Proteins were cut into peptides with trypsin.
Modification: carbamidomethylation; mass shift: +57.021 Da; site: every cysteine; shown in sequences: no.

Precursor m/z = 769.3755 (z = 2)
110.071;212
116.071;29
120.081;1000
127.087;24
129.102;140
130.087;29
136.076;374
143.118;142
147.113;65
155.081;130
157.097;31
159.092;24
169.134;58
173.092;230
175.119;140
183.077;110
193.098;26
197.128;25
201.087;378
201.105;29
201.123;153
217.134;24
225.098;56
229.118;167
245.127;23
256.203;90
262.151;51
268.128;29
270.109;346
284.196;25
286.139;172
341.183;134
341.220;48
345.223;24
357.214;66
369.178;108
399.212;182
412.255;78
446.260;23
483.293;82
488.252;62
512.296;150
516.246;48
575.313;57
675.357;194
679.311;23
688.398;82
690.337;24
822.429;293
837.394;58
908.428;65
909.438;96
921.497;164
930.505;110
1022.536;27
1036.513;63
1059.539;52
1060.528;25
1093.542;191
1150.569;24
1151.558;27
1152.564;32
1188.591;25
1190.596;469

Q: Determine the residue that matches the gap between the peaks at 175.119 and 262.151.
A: Measured gap 87.032 versus residue mass 87.032: a match to serine (S).

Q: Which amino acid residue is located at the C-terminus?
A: R (arginine).

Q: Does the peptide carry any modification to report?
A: The answer is no.

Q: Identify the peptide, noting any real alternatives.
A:
  EAFPGDVFYIHSR | 0.99

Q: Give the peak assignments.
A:
175.119 y1
262.151 y2
399.212 y3
512.296 y4
675.357 y5
822.429 y6
921.497 y7
1036.513 y8
1093.542 y9
1190.596 y10
201.087 b2
245.127 y2-NH3
183.077 b2-H2O
173.092 a2
127.087 int PG-CO
155.081 int PG
225.098 int HS
270.109 int PGD
369.178 int PGDV
516.246 int PGDVF
679.311 int PGDVFY
110.071 Imm-H
120.081 Imm-F
136.076 Imm-Y
Further peaks fit a co-eluting peptide: VEGVEIAFEDDAIK (2+), giving y1 147.113, b2 229.118, b3 286.139, y4 446.260, y7 837.394, y10 1150.569